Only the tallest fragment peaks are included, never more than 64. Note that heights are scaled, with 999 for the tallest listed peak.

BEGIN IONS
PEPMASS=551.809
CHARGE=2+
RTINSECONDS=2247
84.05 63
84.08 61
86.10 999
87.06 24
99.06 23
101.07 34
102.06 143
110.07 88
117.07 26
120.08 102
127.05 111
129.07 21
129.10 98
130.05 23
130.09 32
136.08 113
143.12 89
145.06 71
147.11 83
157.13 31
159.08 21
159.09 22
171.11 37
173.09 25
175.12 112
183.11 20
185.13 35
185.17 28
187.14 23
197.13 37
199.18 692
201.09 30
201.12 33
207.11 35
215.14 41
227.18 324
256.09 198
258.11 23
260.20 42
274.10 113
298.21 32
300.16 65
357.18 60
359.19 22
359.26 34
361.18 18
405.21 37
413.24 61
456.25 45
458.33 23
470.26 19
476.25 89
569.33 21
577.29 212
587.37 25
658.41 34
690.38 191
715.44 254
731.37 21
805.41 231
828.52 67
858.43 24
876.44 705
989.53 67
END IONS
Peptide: LLADLTATER
Certainty: almost certain, 99%
Modified residues: none; Chemical formula: C47H83N13O17; Monoisotopic mass: 1101.6030 Da; Intensity explained: 65%; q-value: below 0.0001; Residues whose order the peaks leave open: T8-E9
Ion assignments: 84.05 immonium E-H2O; 86.10 immonium L/I; 102.06 immonium E; 157.13 LA-CO internal; 173.09 TA internal; 175.12 y1; 185.13 LA internal; 187.14 LT-CO internal; 197.13 LT-H2O internal; 199.18 a2; 215.14 LT internal; 227.18 b2; 298.21 b3; 300.16 LAD internal; 405.21 y3; 413.24 b4; 476.25 y4; 577.29 y5; 690.38 y6; 805.41 y7; 858.43 y8-H2O; 876.44 y8; 989.53 y9
Probably co-isolated: GSEIGAEVVLK (2+, m/z 551.31): 145.06 b2; 147.11 y1; 260.20 y2; 274.10 b3; 359.26 y3; 458.33 y4; 587.37 y5; 658.41 y6; 715.44 y7; 828.52 y8

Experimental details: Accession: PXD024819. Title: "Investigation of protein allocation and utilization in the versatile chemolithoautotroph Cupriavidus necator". Sample from Cupriavidus necator H16. Digested with trypsin. The spectra come from Q Exactive HF, and fragmentation was by HCD.